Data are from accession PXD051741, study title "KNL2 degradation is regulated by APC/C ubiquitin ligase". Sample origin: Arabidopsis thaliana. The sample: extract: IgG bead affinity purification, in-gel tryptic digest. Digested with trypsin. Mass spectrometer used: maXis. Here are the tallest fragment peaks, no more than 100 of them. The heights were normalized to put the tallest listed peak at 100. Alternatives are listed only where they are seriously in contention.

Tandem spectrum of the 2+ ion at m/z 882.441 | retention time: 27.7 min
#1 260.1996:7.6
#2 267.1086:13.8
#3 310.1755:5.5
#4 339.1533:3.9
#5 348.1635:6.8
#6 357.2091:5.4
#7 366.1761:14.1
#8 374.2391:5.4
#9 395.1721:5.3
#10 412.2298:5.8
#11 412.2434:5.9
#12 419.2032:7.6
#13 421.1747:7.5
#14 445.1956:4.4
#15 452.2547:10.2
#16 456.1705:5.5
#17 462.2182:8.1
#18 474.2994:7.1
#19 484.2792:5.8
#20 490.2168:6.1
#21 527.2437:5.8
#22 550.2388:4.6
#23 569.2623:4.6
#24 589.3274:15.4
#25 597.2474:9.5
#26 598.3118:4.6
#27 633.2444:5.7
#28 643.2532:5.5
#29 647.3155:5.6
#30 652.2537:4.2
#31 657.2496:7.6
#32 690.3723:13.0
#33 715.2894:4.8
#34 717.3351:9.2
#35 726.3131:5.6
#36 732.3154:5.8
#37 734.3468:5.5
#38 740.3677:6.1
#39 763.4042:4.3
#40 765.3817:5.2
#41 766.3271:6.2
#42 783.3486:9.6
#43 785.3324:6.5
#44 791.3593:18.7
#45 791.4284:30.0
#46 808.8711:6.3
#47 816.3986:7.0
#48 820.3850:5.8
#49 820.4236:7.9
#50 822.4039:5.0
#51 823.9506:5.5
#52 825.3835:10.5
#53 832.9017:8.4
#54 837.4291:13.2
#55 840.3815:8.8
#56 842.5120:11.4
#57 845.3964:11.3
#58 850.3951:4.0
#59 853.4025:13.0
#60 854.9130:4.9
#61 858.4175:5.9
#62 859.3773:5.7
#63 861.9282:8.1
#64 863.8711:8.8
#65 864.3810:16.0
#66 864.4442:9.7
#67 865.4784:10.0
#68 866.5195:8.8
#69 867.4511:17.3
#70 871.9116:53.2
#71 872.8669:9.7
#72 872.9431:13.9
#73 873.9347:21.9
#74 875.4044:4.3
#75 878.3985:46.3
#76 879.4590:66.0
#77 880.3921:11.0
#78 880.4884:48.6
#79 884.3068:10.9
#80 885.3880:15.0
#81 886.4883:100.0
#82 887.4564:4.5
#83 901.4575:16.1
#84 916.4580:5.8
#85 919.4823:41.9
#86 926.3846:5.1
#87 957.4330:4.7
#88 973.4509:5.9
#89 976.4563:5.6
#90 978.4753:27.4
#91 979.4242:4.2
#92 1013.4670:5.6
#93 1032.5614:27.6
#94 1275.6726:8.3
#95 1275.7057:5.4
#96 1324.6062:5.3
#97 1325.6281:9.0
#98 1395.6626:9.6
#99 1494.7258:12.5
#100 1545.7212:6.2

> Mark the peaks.
260.1996,y2
374.2391,y3
589.3274,y5
690.3723,y6
791.4284,y7
919.4823,y8
1032.5614,y9
832.9017,y15++
490.2168,b5
732.3154,b7
845.3964,b8
973.4509,b9
357.2091,y3-NH3
901.4575,y8-H2O
715.2894,b7-NH3
462.2182,a5
873.9347,prec-NH3++

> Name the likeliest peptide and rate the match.
VSDSTNQLQTTSQNLK
Match confidence: 0.99
Other candidates: none

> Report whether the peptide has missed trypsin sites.
None.

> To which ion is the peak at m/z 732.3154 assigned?
You are looking at b7 at m/z 732.3154, which corresponds to the first 7 residues (VSDSTNQ), charge 1+.

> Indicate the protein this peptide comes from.
(thale cress) hypothetical protein (AT9943_LOCUS17149, A0A7G2F241), residues 691 to 706 (shared; other genes: 8).